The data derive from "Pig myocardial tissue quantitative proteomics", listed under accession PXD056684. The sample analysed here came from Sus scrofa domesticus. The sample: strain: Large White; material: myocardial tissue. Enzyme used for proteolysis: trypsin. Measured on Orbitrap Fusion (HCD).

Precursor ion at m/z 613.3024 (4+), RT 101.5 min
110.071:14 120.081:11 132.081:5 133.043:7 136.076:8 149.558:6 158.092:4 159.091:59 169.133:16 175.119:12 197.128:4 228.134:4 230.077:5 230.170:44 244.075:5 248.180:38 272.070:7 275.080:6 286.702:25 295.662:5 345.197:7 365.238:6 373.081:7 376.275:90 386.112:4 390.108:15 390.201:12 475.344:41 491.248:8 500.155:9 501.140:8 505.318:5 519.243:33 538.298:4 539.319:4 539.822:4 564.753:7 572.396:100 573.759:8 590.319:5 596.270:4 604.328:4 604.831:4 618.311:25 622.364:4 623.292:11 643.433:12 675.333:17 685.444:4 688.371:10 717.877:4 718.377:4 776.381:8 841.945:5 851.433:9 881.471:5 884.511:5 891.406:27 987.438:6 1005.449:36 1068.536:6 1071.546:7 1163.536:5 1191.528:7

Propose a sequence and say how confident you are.
(tmt)-C(cam)EVGTDNWVQC(cam)NDAPVK(tmt), probability 99%

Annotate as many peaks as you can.
572.396	y3
376.275	y1
159.091	imm. W
230.170	tag ion
475.344	y2
1005.449	b7
519.243	b2
891.406	b6
286.702	y3(2+)
618.311	b3
675.333	b4
169.133	internal PV-CO
390.108	internal C(cam)ND
390.201	b1
643.433	y4
776.381	b5
491.248	a2
1191.528	b8
133.043	imm. C(cam)
987.438	b7-H2O
275.080	internal C(cam)N
1163.536	a8
230.077	internal DN
590.319	a3
228.134	internal VQ
197.128	internal PV

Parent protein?
Myomesin 2 (MYOM2, A0A8D1E6J6), residues 444 to 460 (shared; other genes: 1).

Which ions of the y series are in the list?
y1, y2, y3 and y4.